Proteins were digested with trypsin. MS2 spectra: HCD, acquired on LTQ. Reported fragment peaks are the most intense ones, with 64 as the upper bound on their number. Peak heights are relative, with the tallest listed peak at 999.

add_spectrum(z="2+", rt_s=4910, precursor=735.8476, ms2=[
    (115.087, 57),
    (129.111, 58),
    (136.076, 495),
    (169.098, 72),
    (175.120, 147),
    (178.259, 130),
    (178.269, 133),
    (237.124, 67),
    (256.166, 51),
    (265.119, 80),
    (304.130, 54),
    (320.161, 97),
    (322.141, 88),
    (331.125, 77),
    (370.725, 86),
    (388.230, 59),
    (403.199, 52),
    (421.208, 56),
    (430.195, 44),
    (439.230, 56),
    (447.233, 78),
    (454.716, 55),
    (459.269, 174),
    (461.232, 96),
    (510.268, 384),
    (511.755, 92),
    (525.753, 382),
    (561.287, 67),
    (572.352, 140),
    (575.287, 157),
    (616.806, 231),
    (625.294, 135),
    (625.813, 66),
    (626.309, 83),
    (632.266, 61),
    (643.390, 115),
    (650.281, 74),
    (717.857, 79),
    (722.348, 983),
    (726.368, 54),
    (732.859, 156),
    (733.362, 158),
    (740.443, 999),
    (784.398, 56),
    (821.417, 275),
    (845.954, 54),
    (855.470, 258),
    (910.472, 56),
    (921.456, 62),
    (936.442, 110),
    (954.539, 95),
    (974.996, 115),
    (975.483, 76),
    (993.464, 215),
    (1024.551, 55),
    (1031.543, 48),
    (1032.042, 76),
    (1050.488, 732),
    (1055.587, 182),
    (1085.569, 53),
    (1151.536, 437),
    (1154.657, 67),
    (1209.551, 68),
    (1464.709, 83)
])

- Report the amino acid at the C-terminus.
  It is arginine (R).

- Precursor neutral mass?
  The m/z less the proton mass (1.00728), all multiplied by 2, is 1469.681 Da.

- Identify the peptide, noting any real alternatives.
  VGYTGGDVPN[+0.9840]ATYR
Assignment confidence: 0.99

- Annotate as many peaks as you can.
  175.12 y1
439.23 y3
510.27 y4
625.29 y5
722.35 y6
821.42 y7
936.44 y8
993.46 y9
1050.49 y10
1151.54 y11
320.16 b3
421.21 b4
650.28 b7
403.20 b4-H2O
632.27 b7-H2O
237.12 internal YT-CO
265.12 internal YT
304.13 internal GYT-H2O
322.14 internal GYT
331.13 internal TGGD
136.08 immonium Y

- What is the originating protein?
  Peptide methionine sulfoxide reductase MsrA (msrAb, Q2K237), residues 31 to 44.

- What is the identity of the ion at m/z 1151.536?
  The signal at m/z 1151.536 corresponds to y11, namely the last 11 residues (TGGDVPNATYR), charge 1+.

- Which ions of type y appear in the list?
  y1, y3, y4, y5, y6, y7, y8, y9, y10 and y11.